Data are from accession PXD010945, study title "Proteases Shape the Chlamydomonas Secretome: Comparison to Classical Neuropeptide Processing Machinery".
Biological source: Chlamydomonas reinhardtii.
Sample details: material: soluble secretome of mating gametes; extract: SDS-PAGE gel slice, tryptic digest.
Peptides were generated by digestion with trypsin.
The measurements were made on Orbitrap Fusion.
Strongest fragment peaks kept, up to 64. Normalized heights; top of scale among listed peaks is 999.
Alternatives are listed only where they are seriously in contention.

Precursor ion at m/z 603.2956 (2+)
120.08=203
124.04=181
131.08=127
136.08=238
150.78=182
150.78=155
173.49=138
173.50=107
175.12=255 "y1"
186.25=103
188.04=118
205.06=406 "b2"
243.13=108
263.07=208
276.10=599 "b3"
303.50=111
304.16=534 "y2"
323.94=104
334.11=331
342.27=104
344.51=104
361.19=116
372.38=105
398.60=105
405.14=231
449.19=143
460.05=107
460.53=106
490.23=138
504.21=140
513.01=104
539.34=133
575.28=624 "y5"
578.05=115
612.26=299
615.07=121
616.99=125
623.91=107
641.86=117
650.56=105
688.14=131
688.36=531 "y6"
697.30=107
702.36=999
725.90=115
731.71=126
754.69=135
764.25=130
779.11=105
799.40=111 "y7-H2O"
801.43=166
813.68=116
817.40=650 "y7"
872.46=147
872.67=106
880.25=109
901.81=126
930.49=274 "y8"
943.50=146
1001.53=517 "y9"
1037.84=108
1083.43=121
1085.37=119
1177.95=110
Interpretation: GM(+15.99)ALELGVDER, probability 99%
Calculated monoisotopic mass: 1204.5758 Da; Precursor mass error: +0.7 ppm; Explained intensity: 35%; Cleavages seen: 7 of 10; Precursor neutral mass: 1204.577 Da
Likely co-fragmented peptide: DM(+15.99)AAVPFPADR [z=2] - b2 at 263.07, b3 at 334.11, b4 at 405.14, b5 at 504.21, y6 at 702.36, y7 at 801.43, y8 at 872.46, y9 at 943.50